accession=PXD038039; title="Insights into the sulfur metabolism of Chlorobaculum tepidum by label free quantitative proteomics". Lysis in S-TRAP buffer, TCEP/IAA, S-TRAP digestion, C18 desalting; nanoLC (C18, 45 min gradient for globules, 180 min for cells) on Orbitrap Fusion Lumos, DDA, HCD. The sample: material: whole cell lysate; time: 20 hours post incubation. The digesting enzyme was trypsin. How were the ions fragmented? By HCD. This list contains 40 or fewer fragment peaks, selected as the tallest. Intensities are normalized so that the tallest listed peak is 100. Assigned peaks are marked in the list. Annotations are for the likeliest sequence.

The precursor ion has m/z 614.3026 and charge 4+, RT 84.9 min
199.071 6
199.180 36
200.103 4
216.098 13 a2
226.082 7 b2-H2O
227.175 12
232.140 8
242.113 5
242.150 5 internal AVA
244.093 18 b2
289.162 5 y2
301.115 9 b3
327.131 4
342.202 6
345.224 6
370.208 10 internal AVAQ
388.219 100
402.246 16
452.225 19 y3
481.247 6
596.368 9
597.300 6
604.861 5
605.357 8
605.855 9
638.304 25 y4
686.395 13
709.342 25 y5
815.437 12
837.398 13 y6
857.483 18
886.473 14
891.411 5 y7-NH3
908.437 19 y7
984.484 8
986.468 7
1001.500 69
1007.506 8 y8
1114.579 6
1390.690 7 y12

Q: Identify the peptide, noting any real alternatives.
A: NEGVSPAGSHKPNTAVAQAWYNR
Confidence: confident, 99%

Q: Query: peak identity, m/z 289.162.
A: m/z 289.162, ion y2, the last 2 residues (NR), charge 1+.

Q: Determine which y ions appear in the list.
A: y2, y3, y4, y5, y6, y7, y8 and y12.